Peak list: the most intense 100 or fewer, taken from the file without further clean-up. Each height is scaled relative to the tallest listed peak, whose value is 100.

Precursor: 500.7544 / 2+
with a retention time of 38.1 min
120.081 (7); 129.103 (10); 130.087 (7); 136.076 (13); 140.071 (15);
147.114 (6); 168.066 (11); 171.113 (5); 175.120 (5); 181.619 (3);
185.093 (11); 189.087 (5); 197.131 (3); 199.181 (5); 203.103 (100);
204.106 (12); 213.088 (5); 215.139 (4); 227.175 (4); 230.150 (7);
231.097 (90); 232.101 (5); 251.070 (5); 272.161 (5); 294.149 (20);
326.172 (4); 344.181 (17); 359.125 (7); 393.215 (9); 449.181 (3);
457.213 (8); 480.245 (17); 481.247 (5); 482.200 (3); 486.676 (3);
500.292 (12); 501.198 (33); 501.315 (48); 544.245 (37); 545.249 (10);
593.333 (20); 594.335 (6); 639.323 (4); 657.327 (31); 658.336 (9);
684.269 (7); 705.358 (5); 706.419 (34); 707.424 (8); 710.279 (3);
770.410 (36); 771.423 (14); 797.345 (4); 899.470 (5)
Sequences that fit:
  TELLSYM(ox)K 99%
Chemical formula: C44H73N9O15S
Calculated monoisotopic mass: 999.4947 Da
Error: -0.4 ppm
Share of listed intensity explained: 65%
Measured neutral mass: 999.494 Da
Order taken from the database: T1-E2
What each peak is:
129.103 → y1-H2O
130.087 → y1-NH3
136.076 → immonium Y
147.114 → y1
199.181 → int LL-CO
203.103 → a2
204.106 → a2 isotope
213.088 → b2-H2O
227.175 → int LL
230.150 → y2-CH4SO
231.097 → b2
232.101 → b2 isotope
294.149 → y2
326.172 → b3-H2O
344.181 → b3
393.215 → y3-CH4SO
457.213 → y3
480.245 → y4-CH4SO
481.247 → y4-CH4SO isotope
544.245 → y4
545.249 → y4 isotope
593.333 → y5-CH4SO
594.335 → y5-CH4SO isotope
639.323 → y5-H2O
657.327 → y5
658.336 → y5 isotope
770.410 → y6

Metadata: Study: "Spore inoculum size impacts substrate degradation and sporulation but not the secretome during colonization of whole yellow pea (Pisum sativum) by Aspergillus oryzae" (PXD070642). Species in the dataset: Lathyrus oleraceus and Aspergillus oryzae RIB40. The study asks how spore inoculum size affects solid-state fermentation of whole yellow pea by Aspergillus oryzae, grown for 7 days. Aqueous extracts of colonized peas from different inoculum sizes were compared by secretome proteomics, alongside enzyme assays, colonization, biomass loss and sporulation. Sample details: material: aqueous extract of colonized pea; time: 7 days; medium: whole yellow pea (solid-state fermentation). Digestion enzyme: trypsin. Instrument of acquisition: Orbitrap Exploris 480.